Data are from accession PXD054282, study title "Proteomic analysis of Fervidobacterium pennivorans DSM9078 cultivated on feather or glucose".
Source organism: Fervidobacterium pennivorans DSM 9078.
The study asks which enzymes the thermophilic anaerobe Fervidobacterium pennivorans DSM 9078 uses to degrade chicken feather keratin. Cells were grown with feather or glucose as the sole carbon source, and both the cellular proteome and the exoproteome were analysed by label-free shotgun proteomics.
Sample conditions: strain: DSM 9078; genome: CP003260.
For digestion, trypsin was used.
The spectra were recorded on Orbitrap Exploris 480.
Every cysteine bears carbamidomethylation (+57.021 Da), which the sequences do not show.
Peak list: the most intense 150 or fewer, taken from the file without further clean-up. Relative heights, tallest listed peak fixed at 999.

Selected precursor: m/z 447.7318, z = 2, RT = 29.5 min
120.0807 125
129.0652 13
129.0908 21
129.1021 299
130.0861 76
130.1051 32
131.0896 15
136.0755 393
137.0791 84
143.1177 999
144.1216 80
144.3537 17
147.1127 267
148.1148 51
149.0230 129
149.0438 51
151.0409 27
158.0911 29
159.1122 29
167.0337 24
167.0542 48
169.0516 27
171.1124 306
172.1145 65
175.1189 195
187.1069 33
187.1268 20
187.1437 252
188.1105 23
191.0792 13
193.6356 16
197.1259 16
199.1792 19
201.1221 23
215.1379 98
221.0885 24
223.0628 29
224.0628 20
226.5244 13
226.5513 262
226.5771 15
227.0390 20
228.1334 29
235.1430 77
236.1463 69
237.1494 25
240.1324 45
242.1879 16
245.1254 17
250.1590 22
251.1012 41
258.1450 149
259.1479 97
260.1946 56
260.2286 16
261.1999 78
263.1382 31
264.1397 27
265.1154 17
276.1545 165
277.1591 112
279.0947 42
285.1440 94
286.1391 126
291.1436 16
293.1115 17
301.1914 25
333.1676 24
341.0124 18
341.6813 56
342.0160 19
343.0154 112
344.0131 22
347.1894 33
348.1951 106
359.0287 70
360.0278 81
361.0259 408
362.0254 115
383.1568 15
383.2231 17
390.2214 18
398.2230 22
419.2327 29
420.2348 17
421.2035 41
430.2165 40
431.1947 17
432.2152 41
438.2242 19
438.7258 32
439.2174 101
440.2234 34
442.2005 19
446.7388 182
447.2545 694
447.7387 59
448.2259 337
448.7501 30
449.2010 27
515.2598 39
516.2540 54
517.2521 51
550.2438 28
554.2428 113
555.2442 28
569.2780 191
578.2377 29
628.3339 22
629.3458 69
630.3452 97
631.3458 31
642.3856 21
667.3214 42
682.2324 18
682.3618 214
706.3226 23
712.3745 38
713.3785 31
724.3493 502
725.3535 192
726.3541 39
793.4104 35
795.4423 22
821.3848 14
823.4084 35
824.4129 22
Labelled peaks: 147.1127 -> y1 +K; 276.1545 -> y2 +E; 439.2174 -> y3 +Y; 554.2428 -> y4 +D; 667.3214 -> y5 +I; 724.3493 -> y6 +G; 171.1124 -> b2 +AV; 228.1334 -> b3 +G; 129.1021 -> y1-18; 130.0861 -> y1-17; 258.1450 -> y2-18; 421.2035 -> y3-18; 143.1177 -> a2; 438.7258 -> precursor-18^2; 251.1012 -> internal-DY-28; 265.1154 -> internal-YE-28; 279.0947 -> internal-DY; 286.1391 -> internal-GID; 293.1115 -> internal-YE; 449.2010 -> internal-GIDY; 136.0755 -> immonium Y; 130.1051 -> y1-18 13C; 131.0896 -> y1-17 13C; 137.0791 -> immonium Y 13C; 144.1216 -> a2 13C; 148.1148 -> y1 13C; 172.1145 -> b2 13C; 440.2234 -> y3 13C; 555.2442 -> y4 13C; 725.3535 -> y6 13C; 726.3541 -> y6 13C2
Rank 1: AVGIDYEK
Match probability: 0.99
Not ruled out: none found
Mods: none
Elemental formula: C40H63N9O14
Calculated mass: 893.4494 Da
Error: -0.4 ppm
Matched intensity: 42%
Backbone bonds with an ion: 6 of 7
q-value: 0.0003
From protein: Cysteine synthase (Ferpe_1992, H9UEU7)
Residues: 21-28
Protein's organism: Fervidobacterium pennivorans
Order not fixed by the main ion series: A1-V2